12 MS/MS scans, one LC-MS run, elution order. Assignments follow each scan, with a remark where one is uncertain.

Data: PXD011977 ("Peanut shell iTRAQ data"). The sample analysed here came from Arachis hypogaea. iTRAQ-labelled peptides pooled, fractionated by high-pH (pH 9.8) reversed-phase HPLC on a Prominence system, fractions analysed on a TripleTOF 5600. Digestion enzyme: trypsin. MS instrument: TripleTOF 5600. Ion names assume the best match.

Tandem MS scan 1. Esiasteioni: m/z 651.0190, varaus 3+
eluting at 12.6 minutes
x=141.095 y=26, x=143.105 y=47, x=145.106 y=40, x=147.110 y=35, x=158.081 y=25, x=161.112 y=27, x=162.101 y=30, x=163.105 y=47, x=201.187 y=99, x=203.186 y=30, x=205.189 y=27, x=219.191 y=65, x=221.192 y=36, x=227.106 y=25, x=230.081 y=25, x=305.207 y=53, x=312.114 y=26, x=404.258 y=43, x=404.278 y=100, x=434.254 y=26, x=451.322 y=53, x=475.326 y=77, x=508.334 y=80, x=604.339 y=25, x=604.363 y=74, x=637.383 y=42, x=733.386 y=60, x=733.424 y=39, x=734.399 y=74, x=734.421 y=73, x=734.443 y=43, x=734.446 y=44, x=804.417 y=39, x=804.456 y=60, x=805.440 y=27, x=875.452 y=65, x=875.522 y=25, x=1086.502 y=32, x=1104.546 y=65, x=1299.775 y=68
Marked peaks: 451.322 [y1+]; 508.334 [y2+]; 637.383 [y3+]; 734.443 [y4+]; 404.278 [b1+]; 475.326 [b2+]; 604.363 [b3+]; 804.456 [b5+]; 1104.546 [b8+]
Interpretation: (itraq8)-VAEEAANN(deam)LPEGK(itraq8) - 50% / (itraq8)-VAEEAAN(deam)NLPEGK(itraq8) - 40%

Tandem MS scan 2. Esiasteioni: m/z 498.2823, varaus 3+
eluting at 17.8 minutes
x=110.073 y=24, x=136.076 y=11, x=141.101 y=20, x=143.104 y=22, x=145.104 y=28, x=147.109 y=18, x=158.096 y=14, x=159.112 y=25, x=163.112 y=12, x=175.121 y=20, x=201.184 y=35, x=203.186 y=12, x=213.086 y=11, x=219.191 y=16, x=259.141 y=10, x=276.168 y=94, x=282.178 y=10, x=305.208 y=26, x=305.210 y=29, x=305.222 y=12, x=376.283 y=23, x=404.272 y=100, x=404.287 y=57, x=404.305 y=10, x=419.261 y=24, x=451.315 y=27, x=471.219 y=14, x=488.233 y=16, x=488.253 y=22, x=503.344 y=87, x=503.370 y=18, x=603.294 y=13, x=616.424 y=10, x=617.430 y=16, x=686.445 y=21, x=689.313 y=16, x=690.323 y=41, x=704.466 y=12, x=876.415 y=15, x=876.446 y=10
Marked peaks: 175.121 [y1+]; 276.168 [y2+]; 488.253 [y4+]; 689.313 [y6+]; 404.287 [b1+]; 503.344 [b2+]; 616.424 [b3+]; 259.141 [y2-NH3+]; 471.219 [y4-NH3+]; 376.283 [a1+]; 617.430 [b3+ M+1]
Interpretation: (itraq8)-VVLSVSNPDTR selected as M+2 - 65% / (itraq8)-VVLSVSN(deam)PDTR selected as M+1 - 35%
The extra dalton could be deamidation or an isotope peak.

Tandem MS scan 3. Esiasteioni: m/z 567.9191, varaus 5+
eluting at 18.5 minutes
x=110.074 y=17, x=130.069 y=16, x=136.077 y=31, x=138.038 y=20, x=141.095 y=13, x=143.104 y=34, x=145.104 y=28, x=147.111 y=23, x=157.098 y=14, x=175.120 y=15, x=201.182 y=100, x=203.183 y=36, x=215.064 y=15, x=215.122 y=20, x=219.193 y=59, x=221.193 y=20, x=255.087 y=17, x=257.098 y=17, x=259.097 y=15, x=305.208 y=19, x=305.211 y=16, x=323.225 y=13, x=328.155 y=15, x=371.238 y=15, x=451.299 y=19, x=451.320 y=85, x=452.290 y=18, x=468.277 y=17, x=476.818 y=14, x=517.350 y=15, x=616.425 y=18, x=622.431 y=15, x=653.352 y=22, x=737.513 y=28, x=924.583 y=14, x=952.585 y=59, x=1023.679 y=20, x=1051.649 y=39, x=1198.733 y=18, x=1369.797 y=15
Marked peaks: -
Interpretation: unidentified

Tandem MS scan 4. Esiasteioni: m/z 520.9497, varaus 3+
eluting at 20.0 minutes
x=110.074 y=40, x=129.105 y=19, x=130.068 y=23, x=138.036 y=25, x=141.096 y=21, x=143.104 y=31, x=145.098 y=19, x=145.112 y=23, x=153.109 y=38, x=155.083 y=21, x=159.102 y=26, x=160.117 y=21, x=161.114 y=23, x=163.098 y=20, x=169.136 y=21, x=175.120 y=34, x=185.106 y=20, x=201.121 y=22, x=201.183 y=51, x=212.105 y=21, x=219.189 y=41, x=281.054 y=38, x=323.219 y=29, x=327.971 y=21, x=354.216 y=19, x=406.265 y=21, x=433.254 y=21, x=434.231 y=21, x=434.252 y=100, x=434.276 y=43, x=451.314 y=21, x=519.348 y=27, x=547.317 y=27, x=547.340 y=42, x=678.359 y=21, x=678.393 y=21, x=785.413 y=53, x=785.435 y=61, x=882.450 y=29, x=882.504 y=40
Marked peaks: 175.120 [y1+]; 785.435 [y8+]; 882.504 [y9+]; 434.252 [b1+]; 547.340 [b2+]; 678.393 [b3+]; 354.216 [y3-NH3+]; 406.265 [a1+]; 519.348 [a2+]; 212.105 [int(PGG)]
Interpretation: (itraq8)-ELMPGGVNSPVR selected as M+1 - 55% / anything else - 45%

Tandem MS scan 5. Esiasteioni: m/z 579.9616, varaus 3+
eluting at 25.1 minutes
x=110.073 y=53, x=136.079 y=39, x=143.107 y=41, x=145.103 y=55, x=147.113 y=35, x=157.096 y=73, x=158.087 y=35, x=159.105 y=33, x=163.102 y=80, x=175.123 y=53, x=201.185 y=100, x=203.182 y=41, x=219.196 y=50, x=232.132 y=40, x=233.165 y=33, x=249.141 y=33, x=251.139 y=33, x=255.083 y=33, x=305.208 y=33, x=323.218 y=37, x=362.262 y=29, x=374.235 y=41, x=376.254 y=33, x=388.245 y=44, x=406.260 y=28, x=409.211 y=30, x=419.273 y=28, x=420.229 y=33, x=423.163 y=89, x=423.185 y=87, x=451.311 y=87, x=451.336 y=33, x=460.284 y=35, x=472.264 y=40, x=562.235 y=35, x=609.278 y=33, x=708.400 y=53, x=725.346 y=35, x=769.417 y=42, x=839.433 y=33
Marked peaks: 460.284 [y4+]; 708.400 [y6+]; 839.433 [y7+]; 420.229 [y7++]; 406.260 [b1+]; 305.208 [whole tag]
Interpretation: (itraq8)-TYSNQMTFATIR selected as M+1 - 35% / (itraq8)-TYSN(deam)QMTFATIR - 20% / (itraq8)-TYSNQ(deam)MTFATIR - 5% / anything else - 40%
The extra dalton could be deamidation or an isotope peak.

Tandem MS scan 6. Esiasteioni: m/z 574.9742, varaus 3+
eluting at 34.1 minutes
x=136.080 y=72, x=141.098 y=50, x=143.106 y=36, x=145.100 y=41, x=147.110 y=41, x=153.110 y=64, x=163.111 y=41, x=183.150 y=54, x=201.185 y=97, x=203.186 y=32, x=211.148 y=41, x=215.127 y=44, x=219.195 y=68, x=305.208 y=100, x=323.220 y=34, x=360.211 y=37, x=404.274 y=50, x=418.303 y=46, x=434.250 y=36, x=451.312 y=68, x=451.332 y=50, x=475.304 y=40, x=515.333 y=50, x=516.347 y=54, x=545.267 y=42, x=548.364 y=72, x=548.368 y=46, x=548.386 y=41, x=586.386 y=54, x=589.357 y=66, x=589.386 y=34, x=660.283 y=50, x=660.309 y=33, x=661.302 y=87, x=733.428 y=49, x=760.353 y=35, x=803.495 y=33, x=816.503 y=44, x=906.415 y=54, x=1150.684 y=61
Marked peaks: 545.267 [y5+]; 660.283 [y6+]; 906.415 [y8+]; 418.303 [b1+]; 589.357 [b3+]; 816.503 [b5+]
Interpretation: (itraq8)-LGNLNFVDADSPR selected as M+1 - 40% / (itraq8)-LGNLN(deam)FVDADSPR - 10% / anything else - 50%
The extra dalton could be deamidation or an isotope peak.

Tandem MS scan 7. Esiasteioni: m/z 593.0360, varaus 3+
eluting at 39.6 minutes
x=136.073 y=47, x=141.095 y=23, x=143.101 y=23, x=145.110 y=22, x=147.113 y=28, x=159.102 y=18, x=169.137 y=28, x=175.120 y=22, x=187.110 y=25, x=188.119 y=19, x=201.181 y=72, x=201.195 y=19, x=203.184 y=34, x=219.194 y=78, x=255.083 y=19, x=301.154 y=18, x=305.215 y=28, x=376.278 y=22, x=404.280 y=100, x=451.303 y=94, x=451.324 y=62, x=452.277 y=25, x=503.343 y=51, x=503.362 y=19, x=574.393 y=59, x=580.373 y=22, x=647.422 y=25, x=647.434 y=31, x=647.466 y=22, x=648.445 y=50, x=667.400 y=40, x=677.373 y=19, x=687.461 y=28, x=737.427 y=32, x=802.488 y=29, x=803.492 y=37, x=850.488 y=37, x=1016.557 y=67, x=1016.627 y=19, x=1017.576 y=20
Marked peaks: 451.324 [y1+]; 647.434 [y3+]; 404.280 [b1+]; 503.343 [b2+]; 574.393 [b3+]; 687.461 [b4+]; 802.488 [b5+]; 376.278 [a1+]; 803.492 [b5+ M+1]
Interpretation: (itraq8)-VVALDVDLPVK(itraq8) selected as M+1 - 99%
PTMs: an iTRAQ 8-plex tag on the N-terminus and an iTRAQ 8-plex tag on K11 | Order not fixed by the main ion series: V6-L8, P9-V10

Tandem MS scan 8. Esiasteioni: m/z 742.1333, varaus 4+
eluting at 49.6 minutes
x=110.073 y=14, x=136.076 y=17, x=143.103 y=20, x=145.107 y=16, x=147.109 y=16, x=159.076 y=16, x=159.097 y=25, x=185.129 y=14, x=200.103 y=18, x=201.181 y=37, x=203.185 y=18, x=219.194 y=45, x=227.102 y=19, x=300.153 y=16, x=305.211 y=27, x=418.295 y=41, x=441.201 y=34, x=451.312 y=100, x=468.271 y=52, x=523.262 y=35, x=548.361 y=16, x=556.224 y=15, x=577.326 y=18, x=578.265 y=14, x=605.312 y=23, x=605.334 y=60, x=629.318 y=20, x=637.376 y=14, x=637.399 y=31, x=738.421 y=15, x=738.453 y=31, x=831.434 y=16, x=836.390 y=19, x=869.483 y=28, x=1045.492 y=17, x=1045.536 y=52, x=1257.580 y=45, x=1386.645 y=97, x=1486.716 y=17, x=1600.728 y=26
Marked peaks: 451.312 [y1+]; 637.399 [y2+]; 738.453 [y3+]; 869.483 [y4+]; 468.271 [b1+]; 605.334 [b2+]; 831.434 [b4+]; 1045.536 [b6+]; 523.262 [b6++]; 1257.580 [b8+]; 629.318 [b8++]; 1386.645 [b9+]; 1600.728 [b11+]; 836.390 [b12++]; 185.129 [int(AL)]; 200.103 [int(AQ)]; 227.102 [int(PE)]; 300.153 [int(N(deam)AL)]; 556.224 [int(PDEVN(deam))]; 110.073 [immonium H]; 136.076 [immonium Y]; 305.211 [whole tag]
Interpretation: (itraq8)-YHPEVDPDEVN(deam)ALAQLMTWK(itraq8) - 85% / (itraq8)-YHPEVDPDEVNALAQLMTWK(itraq8) selected as M+1 - 10%
The extra dalton could be deamidation or an isotope peak.
PTMs: an iTRAQ 8-plex tag on the N-terminus, deamidation on N11 and an iTRAQ 8-plex tag on K20 | Order not fixed by the main ion series: P3-E4, V5-D6, P7-D8, V10-N11, L13-L16

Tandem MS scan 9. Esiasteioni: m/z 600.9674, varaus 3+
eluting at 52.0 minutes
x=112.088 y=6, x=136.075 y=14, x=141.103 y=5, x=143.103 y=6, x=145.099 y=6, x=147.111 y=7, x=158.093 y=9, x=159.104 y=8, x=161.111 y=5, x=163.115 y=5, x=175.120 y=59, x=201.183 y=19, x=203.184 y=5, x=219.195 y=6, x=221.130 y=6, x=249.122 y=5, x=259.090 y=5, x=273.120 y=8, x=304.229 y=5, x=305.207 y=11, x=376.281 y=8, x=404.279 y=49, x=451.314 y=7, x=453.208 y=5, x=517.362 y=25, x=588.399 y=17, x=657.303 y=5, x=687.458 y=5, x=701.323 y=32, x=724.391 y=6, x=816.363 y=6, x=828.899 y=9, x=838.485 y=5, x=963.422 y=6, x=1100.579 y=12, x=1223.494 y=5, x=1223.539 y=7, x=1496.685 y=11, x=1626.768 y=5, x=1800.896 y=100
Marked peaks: 175.120 [y1+]; 453.208 [y3+]; 701.323 [y5+]; 816.363 [y6+]; 963.422 [y7+]; 404.279 [b1+]; 517.362 [b2+]; 588.399 [b3+]; 687.458 [b4+]; 838.485 [b5+]; 1100.579 [b7+]; 1626.768 [b11+]; 158.093 [y1-NH3+]; 273.120 [y2-NH3+]; 376.281 [a1+]; 1800.896 [p+]; 249.122 [int(TF)]; 112.088 [immonium R-NH3]; 136.075 [immonium Y]
Interpretation: (itraq8)-VIAVEFDTFYDR plus a sodium ion in place of a proton (+21.982 Da), site not determined - 90%

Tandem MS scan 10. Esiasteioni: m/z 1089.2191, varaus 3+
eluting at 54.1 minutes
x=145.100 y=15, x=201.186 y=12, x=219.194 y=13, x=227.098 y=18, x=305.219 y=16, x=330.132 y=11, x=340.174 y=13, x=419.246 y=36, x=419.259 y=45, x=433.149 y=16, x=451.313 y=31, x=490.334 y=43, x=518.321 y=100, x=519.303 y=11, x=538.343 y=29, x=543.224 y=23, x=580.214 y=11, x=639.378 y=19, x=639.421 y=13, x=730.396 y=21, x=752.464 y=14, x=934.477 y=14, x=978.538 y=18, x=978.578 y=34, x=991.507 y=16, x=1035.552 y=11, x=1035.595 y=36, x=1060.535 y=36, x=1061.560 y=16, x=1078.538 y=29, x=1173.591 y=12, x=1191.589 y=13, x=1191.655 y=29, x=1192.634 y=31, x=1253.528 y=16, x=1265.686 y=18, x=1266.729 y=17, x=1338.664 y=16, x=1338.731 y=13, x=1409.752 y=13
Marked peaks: 451.313 [y1+]; 538.343 [y2+]; 752.464 [y4+]; 978.578 [y6+]; 1035.595 [y7+]; 1265.686 [y9+]; 419.259 [b1+]; 518.321 [b2+]; 730.396 [b4+]; 934.477 [b6+]; 991.507 [b7+]; 1078.538 [b8+]; 1191.655 [b9+]; 1409.752 [b11+]; 1060.535 [b8-H2O+]; 1173.591 [b9-H2O+]; 490.334 [a2+]
Interpretation: (itraq8)-NVPN(deam)GFGSIFAMDDVMTEGPELTSK(itraq8) - 90%
PTMs: an iTRAQ 8-plex tag on the N-terminus, deamidation on N4 and an iTRAQ 8-plex tag on K25 | Order not fixed by the main ion series: P3-N4, G5-F6, F10-A11, M12-M16, T17-E18, P20-E21, L22-T23

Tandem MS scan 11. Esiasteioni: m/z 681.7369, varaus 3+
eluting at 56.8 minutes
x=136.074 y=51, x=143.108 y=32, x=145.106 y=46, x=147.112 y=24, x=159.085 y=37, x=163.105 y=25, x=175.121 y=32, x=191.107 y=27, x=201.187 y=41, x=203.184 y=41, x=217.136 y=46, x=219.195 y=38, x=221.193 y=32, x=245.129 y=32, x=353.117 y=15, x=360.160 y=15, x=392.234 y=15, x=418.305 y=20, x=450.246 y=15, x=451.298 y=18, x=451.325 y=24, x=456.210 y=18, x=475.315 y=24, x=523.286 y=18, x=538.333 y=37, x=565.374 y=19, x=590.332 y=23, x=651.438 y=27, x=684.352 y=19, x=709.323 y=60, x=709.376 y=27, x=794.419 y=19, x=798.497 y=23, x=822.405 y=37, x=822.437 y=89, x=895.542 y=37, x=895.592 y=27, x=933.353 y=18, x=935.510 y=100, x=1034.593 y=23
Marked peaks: 451.325 [y1+]; 651.438 [y3+]; 798.497 [y4+]; 895.542 [y5+]; 523.286 [b2+]; 822.437 [b5+]; 935.510 [b6+]; 1034.593 [b7+]
Interpretation: (itraq8)-SMGELLVLPFLSK(itraq8) selected as M+1 - 99%
PTMs: an iTRAQ 8-plex tag on the N-terminus and an iTRAQ 8-plex tag on K13 | Order not fixed by the main ion series: S1-M2, G3-L5, L11-S12

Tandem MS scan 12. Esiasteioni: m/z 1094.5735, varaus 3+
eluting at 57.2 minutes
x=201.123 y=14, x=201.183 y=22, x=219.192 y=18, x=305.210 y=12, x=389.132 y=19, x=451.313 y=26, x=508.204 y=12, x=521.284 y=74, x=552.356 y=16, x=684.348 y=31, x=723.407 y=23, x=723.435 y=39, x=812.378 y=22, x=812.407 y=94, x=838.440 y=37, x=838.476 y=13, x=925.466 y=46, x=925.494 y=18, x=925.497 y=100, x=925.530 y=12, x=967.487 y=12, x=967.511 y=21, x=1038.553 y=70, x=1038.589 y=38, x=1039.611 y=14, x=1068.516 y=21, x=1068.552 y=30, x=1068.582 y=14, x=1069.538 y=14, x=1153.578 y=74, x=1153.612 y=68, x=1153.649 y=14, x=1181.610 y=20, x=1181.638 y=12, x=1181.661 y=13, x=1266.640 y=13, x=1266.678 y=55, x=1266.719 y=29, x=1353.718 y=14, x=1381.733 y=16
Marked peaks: 451.313 [y1+]; 552.356 [y2+]; 723.435 [y4+]; 967.511 [y6+]; 1068.552 [y7+]; 1181.638 [y8+]; 1381.733 [y10+]; 521.284 [b2+]; 684.348 [b3+]; 812.407 [b4+]; 925.494 [b5+]; 1038.589 [b6+]; 1153.612 [b7+]; 1266.678 [b8+]; 1353.718 [b9+]; 201.123 [int(IS)]; 389.132 [int(SEDG)]; 305.210 [whole tag]
Interpretation: (itraq8)-TDYQLIDISEDGFVSLLTEN(deam)GNTK(itraq8) - 90%
PTMs: an iTRAQ 8-plex tag on the N-terminus, deamidation on N20 and an iTRAQ 8-plex tag on K24 | Order not fixed by the main ion series: T1-D2, E10-V14, S15-L16, E19-N20, G21-N22